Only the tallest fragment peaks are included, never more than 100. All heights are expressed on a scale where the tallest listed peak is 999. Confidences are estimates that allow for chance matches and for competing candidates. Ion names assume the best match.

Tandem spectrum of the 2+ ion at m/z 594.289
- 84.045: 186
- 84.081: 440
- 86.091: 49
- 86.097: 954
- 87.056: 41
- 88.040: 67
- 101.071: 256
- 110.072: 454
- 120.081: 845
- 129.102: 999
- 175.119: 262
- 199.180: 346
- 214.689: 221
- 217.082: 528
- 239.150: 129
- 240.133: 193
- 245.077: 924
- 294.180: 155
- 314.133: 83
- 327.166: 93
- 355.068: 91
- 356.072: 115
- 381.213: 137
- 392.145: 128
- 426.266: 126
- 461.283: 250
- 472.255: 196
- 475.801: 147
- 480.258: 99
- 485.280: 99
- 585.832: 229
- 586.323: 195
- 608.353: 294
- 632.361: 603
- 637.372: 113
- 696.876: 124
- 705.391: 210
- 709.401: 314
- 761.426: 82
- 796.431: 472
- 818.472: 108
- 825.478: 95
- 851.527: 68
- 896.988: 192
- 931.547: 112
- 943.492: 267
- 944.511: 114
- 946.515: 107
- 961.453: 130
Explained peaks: 84.045: imm E-H2O, 84.081: imm K-NH3, 88.040: a1, 120.081: imm F, 129.102: y1-H2O, 217.082: a2, 245.077: b2, 392.145: b3, 461.283: y4, 472.255: y8^2+, 608.353: y5, 709.401: y6, 796.431: y7, 943.492: y8
Sequence: DEFSTFGTRK - confident
Molecular formula: C52H78N14O18; Calculated monoisotopic mass: 1186.5619 Da; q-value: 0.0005; Measured neutral mass: 1186.563 Da

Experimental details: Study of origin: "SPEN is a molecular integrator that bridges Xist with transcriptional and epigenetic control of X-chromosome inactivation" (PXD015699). Sampled organism(s): Mus musculus. The sample: material: nuclear extract; extract: GFP-trap immunoprecipitate. The sample was digested using trypsin. Measured on Q Exactive HF-X (HCD).